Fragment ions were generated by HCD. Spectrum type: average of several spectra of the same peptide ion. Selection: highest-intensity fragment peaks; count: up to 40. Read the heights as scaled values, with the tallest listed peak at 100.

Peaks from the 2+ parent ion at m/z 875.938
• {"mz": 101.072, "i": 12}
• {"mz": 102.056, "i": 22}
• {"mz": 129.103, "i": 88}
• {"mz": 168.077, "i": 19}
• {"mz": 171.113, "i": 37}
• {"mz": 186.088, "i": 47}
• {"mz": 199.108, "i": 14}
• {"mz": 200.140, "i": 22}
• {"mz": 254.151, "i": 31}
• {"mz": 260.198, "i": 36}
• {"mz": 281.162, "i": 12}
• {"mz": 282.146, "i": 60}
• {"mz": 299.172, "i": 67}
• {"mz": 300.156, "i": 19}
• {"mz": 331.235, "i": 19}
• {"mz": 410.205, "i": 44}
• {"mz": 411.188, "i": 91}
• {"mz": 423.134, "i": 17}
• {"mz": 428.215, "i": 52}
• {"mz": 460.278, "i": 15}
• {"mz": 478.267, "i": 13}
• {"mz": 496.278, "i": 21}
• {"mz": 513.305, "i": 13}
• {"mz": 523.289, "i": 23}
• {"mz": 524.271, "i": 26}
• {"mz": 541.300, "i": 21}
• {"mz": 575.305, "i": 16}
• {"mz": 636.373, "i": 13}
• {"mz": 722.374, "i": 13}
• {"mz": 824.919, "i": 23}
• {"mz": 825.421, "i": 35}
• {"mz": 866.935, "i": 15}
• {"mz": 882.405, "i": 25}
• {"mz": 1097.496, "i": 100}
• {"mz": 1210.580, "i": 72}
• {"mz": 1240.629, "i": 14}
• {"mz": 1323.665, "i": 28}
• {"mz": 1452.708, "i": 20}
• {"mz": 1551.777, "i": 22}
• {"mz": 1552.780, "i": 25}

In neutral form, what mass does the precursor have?
First m/z − 1.00728, then × 2: 1749.861 Da.

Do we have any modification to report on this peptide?
Yes: carbamidomethylation on C9.

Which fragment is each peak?
y2 = 260.198, y3 = 331.235, y4 = 460.278, y5 = 575.305, y6 = 722.374, y7 = 882.405, y9 = 1097.496, y10 = 1210.580, y11 = 1323.665, y12 = 1452.708, b2 = 186.088, b3 = 299.172, b4 = 428.215, b5 = 541.300, b2-H2O = 168.077, b3-H2O = 281.162, b3-NH3 = 282.146, b4-H2O = 410.205, b4-NH3 = 411.188, b5-H2O = 523.289, b5-NH3 = 524.271, b6-H2O = 636.373, a1 = 101.072, a5 = 513.305, prec-H2O^2+ = 866.935, GL internal = 171.113, AK internal = 200.140, GLE internal = 300.156, C[Carbamidomethyl]FD internal = 423.134, imm(E) = 102.056

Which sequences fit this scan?
QGLEIISQC[Carbamidomethyl]FDEAKL (99%)